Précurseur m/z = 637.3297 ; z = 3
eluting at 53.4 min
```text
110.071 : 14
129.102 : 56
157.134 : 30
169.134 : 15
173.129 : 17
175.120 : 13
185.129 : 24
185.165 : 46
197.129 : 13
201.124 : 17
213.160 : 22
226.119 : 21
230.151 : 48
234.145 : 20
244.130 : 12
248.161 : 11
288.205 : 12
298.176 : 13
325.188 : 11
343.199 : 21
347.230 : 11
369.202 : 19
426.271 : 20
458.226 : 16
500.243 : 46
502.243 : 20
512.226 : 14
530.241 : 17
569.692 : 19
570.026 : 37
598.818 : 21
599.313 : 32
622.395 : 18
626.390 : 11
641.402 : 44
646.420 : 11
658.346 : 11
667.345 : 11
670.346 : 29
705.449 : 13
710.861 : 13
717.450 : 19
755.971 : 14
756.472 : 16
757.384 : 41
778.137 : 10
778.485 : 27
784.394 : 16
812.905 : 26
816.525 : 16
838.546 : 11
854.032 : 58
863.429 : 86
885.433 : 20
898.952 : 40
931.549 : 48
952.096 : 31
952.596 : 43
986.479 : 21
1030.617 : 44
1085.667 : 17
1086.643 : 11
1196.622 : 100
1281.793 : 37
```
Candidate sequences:
- LATGFSHPLTQSAVMGHR (confidence 0.99)
Calculated monoisotopic mass: 1908.9629 Da; Intensity explained: 40%; Bond coverage: 15 of 17; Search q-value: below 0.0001; From protein: Cytochrome b-245 chaperone 1 (CYBC1, Q9BQA9); Residues: 130-147; Residues the ladder does not order: P8-L9, G16-H17
Labelled peaks: 1196.622 [y(11)], 863.429 [y(16)++], 500.243 [y(4)], 757.384 [y(7)], 898.952 [y(17)++], 599.313 [y(5)], 157.134 [a(2)], 670.346 [y(6)], 812.905 [y(15)++], 185.129 [b(2)], 986.479 [y(9)], 598.818 [y(11)++], 343.199 [b(4)], 885.433 [y(8)], 369.202 [y(3)], 784.394 [y(14)++], 110.071 [imm H], 710.861 [y(13)++], 175.120 [y(1)], 667.345 [y(12)++], 658.346 [y(12)-H2O++], 325.188 [b(4)-H2O]
Probably mixed in: DKVDVASVIVTK (2+), giving 244.130 [b(2)], 248.161 [y(2)], 347.230 [y(3)], 458.226 [b(4)], 717.450 [y(7)], 816.525 [y(8)], 931.549 [y(9)], 1030.617 [y(10)]

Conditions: Organism: Homo sapiens. Conditions of this sample: strain: HCCLM3; material: cells; treatment: ionizing irradiation; extract: CRTC2 pull-down, tryptic digest. The protein sample was treated with trypsin for digestion. Setup: Orbitrap Eclipse, HCD.